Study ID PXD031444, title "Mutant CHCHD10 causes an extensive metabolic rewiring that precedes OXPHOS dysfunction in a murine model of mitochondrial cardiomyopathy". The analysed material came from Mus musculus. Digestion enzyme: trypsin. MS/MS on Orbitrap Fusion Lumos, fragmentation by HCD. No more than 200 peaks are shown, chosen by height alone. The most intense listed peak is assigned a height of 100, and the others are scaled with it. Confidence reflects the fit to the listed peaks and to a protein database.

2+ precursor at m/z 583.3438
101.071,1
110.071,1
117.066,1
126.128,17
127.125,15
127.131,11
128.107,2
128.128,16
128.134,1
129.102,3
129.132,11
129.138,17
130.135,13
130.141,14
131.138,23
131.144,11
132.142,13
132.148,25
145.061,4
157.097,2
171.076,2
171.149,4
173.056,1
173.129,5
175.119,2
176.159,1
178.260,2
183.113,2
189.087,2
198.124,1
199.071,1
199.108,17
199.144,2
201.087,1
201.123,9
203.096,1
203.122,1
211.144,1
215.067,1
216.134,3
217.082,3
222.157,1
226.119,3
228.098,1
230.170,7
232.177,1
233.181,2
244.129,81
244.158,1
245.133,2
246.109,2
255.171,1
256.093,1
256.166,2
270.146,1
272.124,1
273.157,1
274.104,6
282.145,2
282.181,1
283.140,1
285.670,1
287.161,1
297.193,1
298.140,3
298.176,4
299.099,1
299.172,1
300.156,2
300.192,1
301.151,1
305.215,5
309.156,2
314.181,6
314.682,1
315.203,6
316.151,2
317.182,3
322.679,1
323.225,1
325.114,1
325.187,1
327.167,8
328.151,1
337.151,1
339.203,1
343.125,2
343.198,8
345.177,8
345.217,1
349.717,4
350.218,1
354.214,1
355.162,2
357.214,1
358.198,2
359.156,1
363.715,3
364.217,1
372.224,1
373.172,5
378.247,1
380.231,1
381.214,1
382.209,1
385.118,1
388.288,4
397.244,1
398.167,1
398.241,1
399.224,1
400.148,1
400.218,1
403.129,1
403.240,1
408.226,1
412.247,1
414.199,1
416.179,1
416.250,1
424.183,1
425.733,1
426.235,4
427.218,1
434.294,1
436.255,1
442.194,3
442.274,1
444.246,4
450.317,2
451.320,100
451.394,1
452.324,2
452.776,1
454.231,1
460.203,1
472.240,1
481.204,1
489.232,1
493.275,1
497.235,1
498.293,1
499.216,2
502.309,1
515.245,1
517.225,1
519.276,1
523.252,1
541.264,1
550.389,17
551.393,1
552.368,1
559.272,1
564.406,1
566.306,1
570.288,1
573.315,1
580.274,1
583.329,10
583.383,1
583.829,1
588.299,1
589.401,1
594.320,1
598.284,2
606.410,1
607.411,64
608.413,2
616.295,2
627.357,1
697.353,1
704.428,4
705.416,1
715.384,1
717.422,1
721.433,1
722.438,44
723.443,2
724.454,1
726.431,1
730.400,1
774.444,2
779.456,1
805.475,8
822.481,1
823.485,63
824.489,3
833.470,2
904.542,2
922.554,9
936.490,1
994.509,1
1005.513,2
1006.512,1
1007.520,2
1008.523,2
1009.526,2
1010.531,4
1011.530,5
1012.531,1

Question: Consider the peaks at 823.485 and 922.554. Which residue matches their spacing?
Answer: Delta = 99.069; match: valine (V) (residue mass 99.068).

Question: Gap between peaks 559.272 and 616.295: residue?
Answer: Difference 57.023, in line with glycine (G) (residue mass 57.021).

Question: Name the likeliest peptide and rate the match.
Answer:
#1 SGVVTDGVK[TMTpro] (confidence 0.99)

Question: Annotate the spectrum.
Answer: 451.320 = y(1), 244.129 = b(3), 607.411 = y(3), 823.485 = y(5), 722.438 = y(4), 132.148 = reporter ion, 131.138 = reporter ion, 129.138 = reporter ion, 550.389 = y(2), 126.128 = reporter ion, 128.128 = reporter ion, 127.125 = reporter ion, 130.141 = reporter ion, 130.135 = reporter ion, 132.142 = reporter ion, 129.132 = reporter ion, 127.131 = reporter ion, 131.144 = reporter ion, 922.554 = y(6), 201.123 = int. VT, 343.198 = b(4), 805.475 = y(5)-H2O, 315.203 = a(4), 274.104 = int. TDG, 373.172 = int. VTDG, 173.129 = int. VT-CO, 305.215 = whole tag, 444.246 = b(5), 171.149 = int. VV-CO, 145.061 = b(2), 426.235 = b(5)-H2O, 704.428 = y(4)-H2O, 217.082 = int. TD, 216.134 = a(3), 298.140 = int. VTD-H2O, 824.489 = y(5) 13C, 129.102 = int. GV-CO, 226.119 = b(3)-H2O, 598.284 = b(7)-H2O, 199.144 = int. VV, 183.113 = int. VT-H2O, 904.542 = y(6)-H2O, 608.413 = y(3) 13C, 452.324 = y(1) 13C, 723.443 = y(4) 13C, 316.151 = int. VTD, 616.295 = b(7), 189.087 = int. TD-CO, 157.097 = int. GV, 256.166 = int. GVV, 245.133 = b(3) 13C, 588.299 = a(7), 272.124 = int. DGV, 325.187 = b(4)-H2O, 416.250 = a(5), 300.192 = int. VVT, 452.776 = y(6)-H2O^2+, 541.264 = b(6)-H2O, 282.181 = int. VVT-H2O, 589.401 = y(3)-H2O, 256.093 = int. TDG-H2O, 403.240 = y(5)-H2O^2+, 128.134 = reporter ion, 357.214 = int. GVVT, 434.294 = y(1)-NH3, 559.272 = b(6), 697.353 = b(8)-H2O, 705.416 = y(4)-NH3, 173.056 = int. DG, 199.071 = int. TD-H2O, 117.066 = a(2), 502.309 = y(7)-H2O^2+, 551.393 = y(2) 13C, 412.247 = y(5)^2+

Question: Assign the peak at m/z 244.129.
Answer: The identity of the m/z 244.129 peak is b(3): the first 3 residues (SGV), charge 1+.